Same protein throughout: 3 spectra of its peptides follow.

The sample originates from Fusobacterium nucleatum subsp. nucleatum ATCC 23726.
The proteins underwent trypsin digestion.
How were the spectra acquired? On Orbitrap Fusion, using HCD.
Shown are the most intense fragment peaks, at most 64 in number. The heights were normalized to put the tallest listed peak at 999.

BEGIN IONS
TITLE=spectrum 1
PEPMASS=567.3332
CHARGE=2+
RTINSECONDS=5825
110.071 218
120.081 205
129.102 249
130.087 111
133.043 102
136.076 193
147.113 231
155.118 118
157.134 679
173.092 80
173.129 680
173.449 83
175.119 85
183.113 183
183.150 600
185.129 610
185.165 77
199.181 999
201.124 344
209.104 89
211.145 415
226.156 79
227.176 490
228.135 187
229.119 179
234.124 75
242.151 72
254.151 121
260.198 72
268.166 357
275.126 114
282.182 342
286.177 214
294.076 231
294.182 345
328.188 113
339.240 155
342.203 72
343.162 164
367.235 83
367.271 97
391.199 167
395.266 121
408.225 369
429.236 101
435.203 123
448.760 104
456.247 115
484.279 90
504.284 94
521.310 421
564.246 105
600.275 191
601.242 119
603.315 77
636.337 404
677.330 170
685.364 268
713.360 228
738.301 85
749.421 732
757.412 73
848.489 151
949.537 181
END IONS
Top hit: LATVLDLNFK
Posterior probability: 0.99
Peak assignments: 120.081 imm. F | 129.102 y(1)-H2O | 130.087 y(1)-NH3 | 147.113 y(1) | 157.134 a(2) | 185.129 b(2) | 268.166 b(3)-H2O | 286.177 b(3) | 294.182 y(2) | 328.188 VLD internal | 342.203 LDL internal | 343.162 DLN internal | 367.235 b(4)-H2O | 391.199 y(3)-NH3 | 408.225 y(3) | 429.236 TVLD internal | 456.247 LDLN internal | 504.284 y(4)-NH3 | 521.310 y(4) | 636.337 y(5) | 749.421 y(6) | 848.489 y(7) | 949.537 y(8)

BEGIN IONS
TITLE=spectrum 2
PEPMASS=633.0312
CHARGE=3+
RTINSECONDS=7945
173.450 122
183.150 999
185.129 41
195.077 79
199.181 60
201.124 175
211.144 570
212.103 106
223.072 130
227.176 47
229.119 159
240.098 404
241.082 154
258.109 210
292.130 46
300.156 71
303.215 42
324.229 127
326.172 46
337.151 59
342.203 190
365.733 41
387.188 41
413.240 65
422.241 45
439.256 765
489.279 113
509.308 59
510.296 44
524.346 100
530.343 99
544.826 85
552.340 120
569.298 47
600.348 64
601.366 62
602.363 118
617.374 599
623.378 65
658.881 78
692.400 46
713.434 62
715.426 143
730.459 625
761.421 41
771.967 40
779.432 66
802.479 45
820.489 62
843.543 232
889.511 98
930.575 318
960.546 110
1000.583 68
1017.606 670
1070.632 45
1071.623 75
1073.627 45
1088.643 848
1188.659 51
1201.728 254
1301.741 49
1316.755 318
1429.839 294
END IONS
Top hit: EQPILDIASSIISNLRK
Posterior probability: 0.99
Peak assignments: 183.150 PI-CO internal | 185.129 IA internal | 199.181 IL-CO internal | 201.124 SI internal | 211.144 PI internal | 227.176 IL internal | 229.119 LD internal | 240.098 b(2)-H2O | 241.082 b(2)-NH3 | 258.109 b(2) | 300.156 DIA internal | 303.215 y(2) | 324.229 PIL internal | 337.151 b(3)-H2O | 342.203 ILD internal | 365.733 y(6)++ | 387.188 DIAS internal | 413.240 LDIA internal | 439.256 PILD internal | 509.308 y(9)++ | 530.343 y(4) | 544.826 y(10)++ | 552.340 PILDI internal | 600.348 y(5)-NH3 | 601.366 y(11)++ | 617.374 y(5) | 623.378 PILDIA internal | 658.881 y(12)++ | 713.434 y(6)-NH3 | 715.426 y(13)++ | 730.459 y(6) | 771.967 y(14)++ | 820.489 y(15)++ | 843.543 y(7) | 930.575 y(8) | 1000.583 y(9)-NH3 | 1017.606 y(9) | 1070.632 y(10)-H2O | 1071.623 y(10)-NH3 | 1088.643 y(10) | 1201.728 y(11) | 1316.755 y(12) | 1429.839 y(13)

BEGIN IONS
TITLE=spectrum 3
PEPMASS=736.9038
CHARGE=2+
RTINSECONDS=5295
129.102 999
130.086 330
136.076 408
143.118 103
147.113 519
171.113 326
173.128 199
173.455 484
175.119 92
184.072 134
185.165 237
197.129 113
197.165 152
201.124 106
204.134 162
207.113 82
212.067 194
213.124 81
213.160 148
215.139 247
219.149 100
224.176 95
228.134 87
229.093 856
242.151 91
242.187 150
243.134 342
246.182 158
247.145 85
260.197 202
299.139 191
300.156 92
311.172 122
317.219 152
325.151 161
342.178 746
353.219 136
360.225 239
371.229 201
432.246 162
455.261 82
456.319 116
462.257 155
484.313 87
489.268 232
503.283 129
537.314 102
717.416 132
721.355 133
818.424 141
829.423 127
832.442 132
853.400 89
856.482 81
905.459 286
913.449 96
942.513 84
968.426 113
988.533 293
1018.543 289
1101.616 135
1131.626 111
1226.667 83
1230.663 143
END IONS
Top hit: NNLLLSSEIEGVGK
Posterior probability: 0.99
Peak assignments: 129.102 y(1)-H2O | 130.086 y(1)-NH3 | 147.113 y(1) | 204.134 y(2) | 212.067 b(2)-NH3 | 229.093 b(2) | 300.156 IEG internal | 325.151 b(3)-NH3 | 342.178 b(3) | 360.225 y(4) | 455.261 b(4) | 489.268 y(5) | 818.424 y(8) | 905.459 y(9) | 1018.543 y(10) | 1131.626 y(11)

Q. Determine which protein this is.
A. Rqc2 homolog RqcH (rqcH, D5RAU6).

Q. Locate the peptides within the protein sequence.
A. EQPILDIASSIISNLRK (63-79), NNLLLSSEIEGVGK (184-197), LATVLDLNFK (229-238).

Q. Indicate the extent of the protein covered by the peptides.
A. 41 of 541 residues (8%).